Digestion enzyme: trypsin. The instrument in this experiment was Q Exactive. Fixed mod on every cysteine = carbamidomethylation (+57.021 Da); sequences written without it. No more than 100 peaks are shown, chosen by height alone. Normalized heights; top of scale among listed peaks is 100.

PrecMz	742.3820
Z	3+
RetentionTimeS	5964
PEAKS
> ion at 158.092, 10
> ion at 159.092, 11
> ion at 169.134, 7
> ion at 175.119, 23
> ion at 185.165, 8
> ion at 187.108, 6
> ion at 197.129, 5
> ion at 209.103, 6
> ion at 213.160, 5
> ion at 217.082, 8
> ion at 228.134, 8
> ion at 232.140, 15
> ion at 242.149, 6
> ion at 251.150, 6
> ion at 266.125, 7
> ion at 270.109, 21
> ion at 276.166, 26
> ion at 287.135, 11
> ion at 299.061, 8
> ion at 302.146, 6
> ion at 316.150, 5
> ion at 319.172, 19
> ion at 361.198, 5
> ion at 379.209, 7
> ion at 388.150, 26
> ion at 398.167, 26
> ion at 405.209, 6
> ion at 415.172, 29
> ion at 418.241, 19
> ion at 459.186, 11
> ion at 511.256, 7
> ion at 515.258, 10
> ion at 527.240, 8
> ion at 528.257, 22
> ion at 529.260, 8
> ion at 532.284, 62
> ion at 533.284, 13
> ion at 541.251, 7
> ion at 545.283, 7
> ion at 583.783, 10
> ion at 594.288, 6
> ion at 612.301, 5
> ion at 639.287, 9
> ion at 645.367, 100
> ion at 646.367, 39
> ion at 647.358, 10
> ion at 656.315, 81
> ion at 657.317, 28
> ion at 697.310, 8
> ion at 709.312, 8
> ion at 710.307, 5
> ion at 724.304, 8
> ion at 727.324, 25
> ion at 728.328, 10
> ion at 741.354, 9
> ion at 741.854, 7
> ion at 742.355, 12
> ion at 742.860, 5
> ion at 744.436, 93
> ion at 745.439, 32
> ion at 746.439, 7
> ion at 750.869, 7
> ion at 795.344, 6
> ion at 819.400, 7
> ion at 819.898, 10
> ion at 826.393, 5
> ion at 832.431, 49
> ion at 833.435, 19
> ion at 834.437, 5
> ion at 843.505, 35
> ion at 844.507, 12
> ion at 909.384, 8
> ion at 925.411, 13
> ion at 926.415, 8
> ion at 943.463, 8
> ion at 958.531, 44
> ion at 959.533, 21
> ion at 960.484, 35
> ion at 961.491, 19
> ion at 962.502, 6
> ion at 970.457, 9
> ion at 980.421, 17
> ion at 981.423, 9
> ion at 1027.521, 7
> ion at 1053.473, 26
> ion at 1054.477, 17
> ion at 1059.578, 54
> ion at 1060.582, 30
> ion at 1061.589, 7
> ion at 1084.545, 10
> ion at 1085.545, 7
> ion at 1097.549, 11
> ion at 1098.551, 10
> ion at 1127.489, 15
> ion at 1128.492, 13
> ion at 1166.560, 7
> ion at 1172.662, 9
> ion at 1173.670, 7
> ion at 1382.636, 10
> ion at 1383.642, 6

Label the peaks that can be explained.
158.092 [y1-NH3], 175.119 [y1], 185.165 [internal-VL-CO], 187.108 [internal-VS], 213.160 [internal-VL], 217.082 [internal-TD], 228.134 [internal-LN], 232.140 [y2], 242.149 [internal-LQ], 251.150 [internal-HL], 270.109 [internal-PGD], 302.146 [y3-NH3], 316.150 [internal-TDV], 319.172 [y3], 379.209 [internal-HLQ], 398.167 [internal-QPGD], 415.172 [b3], 418.241 [y4], 515.258 [y5-NH3], 527.240 [b9++], 528.257 [b4], 529.260 [b4 isotope], 532.284 [y5], 533.284 [y5 isotope], 583.783 [b10++], 612.301 [internal-PGDQLT], 639.287 [b5-NH3], 645.367 [y6], 646.367 [y6 isotope], 656.315 [b5], 657.317 [b5 isotope], 744.436 [y7], 745.439 [y7 isotope], 746.439 [y7 2nd isotope], 843.505 [y8], 844.507 [y8 isotope], 925.411 [b8], 926.415 [b8 isotope], 958.531 [y9], 959.533 [y9 isotope], 1053.473 [b9], 1054.477 [b9 isotope], 1059.578 [y10], 1060.582 [y10 isotope], 1061.589 [y10 2nd isotope], 1166.560 [b10], 1172.662 [y11], 1173.670 [y11 isotope], 1382.636 [b12], 1383.642 [b12 isotope]

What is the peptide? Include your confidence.
YNHLQPGDQLTDVVLNVSGR
Confidence: 99%

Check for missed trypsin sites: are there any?
Zero.

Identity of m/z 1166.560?
It is b10 at m/z 1166.560: the first 10 residues (YNHLQPGDQL), charge 1+.

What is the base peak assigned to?
What appears at m/z 645.367 is y6, namely the last 6 residues (LNVSGR), charge 1+.